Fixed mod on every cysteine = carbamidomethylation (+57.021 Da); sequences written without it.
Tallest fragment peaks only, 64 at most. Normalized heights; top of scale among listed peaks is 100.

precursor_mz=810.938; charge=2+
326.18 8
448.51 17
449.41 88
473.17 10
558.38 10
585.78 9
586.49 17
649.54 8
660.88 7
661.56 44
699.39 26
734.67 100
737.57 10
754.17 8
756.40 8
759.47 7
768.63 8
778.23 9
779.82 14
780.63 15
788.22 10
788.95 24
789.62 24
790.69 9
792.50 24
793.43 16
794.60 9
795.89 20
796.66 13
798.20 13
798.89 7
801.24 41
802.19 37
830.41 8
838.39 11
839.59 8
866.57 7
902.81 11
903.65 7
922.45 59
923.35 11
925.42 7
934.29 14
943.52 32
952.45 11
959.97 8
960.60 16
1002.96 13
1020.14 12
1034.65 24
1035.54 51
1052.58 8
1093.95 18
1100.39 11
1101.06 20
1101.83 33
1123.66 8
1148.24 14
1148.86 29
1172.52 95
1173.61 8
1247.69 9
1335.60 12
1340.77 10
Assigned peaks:
- 449.41: y4
- 473.17: b4
- 558.38: a5
- 586.49: b5
- 661.56: y6
- 699.39: b6
- 737.57: y13++
- 922.45: y8
- 923.35: y8 iso1
- 943.52: b8-NH3
- 960.60: b8
- 1035.54: y9
- 1148.86: y10
- 1172.52: b10
- 1173.61: b10 iso1
- 1247.69: y11
- 1340.77: b12
Candidates:
1. FPEVIINFPDPAQK[Label:13C(6)]	secure, 99%
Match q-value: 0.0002; Source protein: Vigilin (Hdlbp, Q8VDJ3); Protein's organism: Mus musculus; Observed mass: 1619.861 Da; Residues the ladder does not order: P2-E3, N7-F8, P9-D10, P11-A12, Q13-K14

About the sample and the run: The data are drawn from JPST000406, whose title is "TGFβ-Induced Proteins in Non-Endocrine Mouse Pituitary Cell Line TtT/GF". The biological material was derived from Mus musculus. Proteins were digested with trypsin. Spectrometer: LTQ Orbitrap. Fragments were measured at unit resolution, so match them within 0.5 m/z.